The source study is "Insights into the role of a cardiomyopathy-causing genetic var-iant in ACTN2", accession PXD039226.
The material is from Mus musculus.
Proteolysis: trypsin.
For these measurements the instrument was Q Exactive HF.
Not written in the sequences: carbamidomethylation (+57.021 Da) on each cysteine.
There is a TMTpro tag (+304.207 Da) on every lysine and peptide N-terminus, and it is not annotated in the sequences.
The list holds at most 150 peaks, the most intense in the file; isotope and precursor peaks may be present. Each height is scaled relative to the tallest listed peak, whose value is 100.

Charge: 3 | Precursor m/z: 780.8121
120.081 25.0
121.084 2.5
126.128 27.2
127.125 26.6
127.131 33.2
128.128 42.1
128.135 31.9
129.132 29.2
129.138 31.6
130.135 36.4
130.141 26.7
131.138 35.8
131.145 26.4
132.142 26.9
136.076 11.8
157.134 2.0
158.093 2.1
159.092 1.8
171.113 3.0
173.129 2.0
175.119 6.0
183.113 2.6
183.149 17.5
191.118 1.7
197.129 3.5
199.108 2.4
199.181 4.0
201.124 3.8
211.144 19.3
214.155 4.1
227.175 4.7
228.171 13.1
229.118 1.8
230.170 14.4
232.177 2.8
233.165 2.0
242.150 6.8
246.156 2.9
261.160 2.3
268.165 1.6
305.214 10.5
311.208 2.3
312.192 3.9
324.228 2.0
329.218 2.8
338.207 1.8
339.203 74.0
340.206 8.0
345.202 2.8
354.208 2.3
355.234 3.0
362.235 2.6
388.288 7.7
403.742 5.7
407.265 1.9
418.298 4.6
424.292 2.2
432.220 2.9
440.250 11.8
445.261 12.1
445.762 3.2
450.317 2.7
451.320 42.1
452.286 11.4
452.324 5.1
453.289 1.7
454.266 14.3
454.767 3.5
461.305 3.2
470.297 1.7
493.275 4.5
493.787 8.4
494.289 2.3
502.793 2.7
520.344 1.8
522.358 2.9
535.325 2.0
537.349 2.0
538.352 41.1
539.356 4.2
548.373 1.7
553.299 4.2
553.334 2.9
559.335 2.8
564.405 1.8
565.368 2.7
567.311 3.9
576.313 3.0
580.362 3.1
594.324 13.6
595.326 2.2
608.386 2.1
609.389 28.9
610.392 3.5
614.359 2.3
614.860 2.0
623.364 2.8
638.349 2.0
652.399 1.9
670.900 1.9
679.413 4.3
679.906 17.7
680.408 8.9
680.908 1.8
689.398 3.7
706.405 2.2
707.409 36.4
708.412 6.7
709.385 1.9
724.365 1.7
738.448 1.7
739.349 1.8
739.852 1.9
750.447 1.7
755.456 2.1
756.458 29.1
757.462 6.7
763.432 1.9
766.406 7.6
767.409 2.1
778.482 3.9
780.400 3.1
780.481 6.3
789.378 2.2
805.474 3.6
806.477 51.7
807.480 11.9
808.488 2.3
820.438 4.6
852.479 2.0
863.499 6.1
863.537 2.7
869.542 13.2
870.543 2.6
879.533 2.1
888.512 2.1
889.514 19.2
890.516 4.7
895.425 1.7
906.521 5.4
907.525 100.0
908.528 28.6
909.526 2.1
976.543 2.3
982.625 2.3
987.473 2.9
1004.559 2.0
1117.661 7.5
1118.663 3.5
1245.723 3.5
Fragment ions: 120.081 (imm. F); 121.084 (imm. F+i); 126.128 (reporter ion); 127.125 (reporter ion); 127.131 (reporter ion); 128.128 (reporter ion); 128.135 (reporter ion); 129.132 (reporter ion); 129.138 (reporter ion); 130.135 (reporter ion); 130.141 (reporter ion); 131.138 (reporter ion); 131.145 (reporter ion); 132.142 (reporter ion); 171.113 (TP-CO internal); 173.129 (VT-CO internal); 183.113 (VT-H2O internal); 183.149 (PL-CO internal); 199.108 (TP internal); 199.181 (LL-CO internal); 201.124 (VT internal); 211.144 (PL internal); 214.155 (LQ-CO internal); 227.175 (LL internal); 233.165 (LF-CO internal); 242.150 (LQ internal); 261.160 (LF internal); 305.214 (intact tag); 312.192 (TPL internal); 339.203 (PLQ internal); 340.206 (PLQ internal+i); 355.234 (LQL internal); 362.235 (b1); 440.250 (TPLQ internal); 451.320 (y1); 452.286 (PLQL internal); 452.324 (y1+i); 453.289 (PLQL internal+i); 493.275 (b2); 520.344 (y2-H2O); 538.352 (y2); 539.356 (y2+i); 565.368 (PLQLL internal); 576.313 (b3-H2O); 594.324 (b3); 595.326 (b3+i); 609.389 (y3); 610.392 (y3+i); 679.413 (a4); 689.398 (b4-H2O); 707.409 (b4); 708.412 (b4+i); 738.448 (y4-H2O); 756.458 (y4); 757.462 (y4+i); 778.482 (a5); 806.477 (b5); 807.480 (b5+i); 808.488 (b5+2i); 869.542 (y5); 870.543 (y5+i); 879.533 (a6); 889.514 (b6-H2O); 890.516 (b6-H2O+i); 907.525 (b6); 908.528 (b6+i); 909.526 (b6+2i); 982.625 (y6); 1117.661 (b8); 1118.663 (b8+i); 1245.723 (b9)
Potential peptides:
- GMTLVTPLQLLLFASK	near certain
Theoretical neutral mass: 2339.4148 Da
Backbone bonds with an ion: 14 of 15
Observed mass: 2339.414 Da
Order taken from the database: P7-L8